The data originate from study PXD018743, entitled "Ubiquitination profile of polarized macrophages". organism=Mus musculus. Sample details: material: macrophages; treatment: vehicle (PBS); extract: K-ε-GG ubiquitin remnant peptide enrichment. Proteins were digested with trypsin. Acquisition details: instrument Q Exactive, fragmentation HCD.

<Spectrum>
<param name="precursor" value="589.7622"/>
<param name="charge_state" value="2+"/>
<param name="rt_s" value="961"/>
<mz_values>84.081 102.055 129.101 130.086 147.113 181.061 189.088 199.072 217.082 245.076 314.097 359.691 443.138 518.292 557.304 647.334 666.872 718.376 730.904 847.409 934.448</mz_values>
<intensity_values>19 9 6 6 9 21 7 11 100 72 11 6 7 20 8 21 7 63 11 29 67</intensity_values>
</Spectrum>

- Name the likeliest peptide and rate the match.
  DESEAEK[+114.0429]EK (0.99)

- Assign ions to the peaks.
  imm(K-NH3) (84.081); imm(E) (102.055); y1-H2O (129.101); y1-NH3 (130.086); y1 (147.113); a2 (217.082); b2 (245.076); b3-H2O (314.097); y5^2+ (359.691); b4-H2O (443.138); y3 (518.292); y4 (647.334); y5 (718.376); y6 (847.409); y7 (934.448)

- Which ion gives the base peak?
  At m/z 217.082: a2, corresponding to the first 2 residues (DE), charge 1+, minus CO.

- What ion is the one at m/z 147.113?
  m/z 147.113: y1, the last residue (K), charge 1+.

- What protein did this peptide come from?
  Protein RCC2 (Rcc2, Q8BK67), residues 500 to 508.